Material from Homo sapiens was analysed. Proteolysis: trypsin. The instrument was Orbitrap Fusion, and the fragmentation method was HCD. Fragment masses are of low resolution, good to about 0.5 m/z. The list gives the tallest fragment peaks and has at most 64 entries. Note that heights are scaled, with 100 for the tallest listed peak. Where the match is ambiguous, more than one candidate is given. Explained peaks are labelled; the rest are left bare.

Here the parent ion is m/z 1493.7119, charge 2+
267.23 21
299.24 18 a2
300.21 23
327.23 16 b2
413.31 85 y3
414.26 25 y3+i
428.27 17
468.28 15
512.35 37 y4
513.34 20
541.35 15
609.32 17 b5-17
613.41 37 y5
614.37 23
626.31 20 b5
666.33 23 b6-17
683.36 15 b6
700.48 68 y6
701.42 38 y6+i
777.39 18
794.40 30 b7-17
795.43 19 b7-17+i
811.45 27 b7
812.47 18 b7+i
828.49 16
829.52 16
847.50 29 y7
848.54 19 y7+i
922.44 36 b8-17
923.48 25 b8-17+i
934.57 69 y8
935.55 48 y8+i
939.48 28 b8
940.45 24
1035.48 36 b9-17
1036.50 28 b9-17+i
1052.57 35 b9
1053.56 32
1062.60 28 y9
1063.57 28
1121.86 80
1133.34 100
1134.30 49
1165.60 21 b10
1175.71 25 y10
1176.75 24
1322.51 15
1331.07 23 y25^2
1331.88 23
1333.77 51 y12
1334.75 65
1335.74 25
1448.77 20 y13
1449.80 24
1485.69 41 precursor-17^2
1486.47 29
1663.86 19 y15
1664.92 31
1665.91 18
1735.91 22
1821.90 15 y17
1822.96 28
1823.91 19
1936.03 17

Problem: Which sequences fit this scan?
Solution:
1) YYGQNGQQILSASQDGTLQSFSTVHEK: 99%

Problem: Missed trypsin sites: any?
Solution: The peptide contains none.

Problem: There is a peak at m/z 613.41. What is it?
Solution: m/z 613.41 corresponds to y5, i.e. the last 5 residues (TVHEK), charge 1+.

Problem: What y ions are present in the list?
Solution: y3, y4, y5, y6, y7, y8, y9, y10, y12, y13, y15, y17 and y25.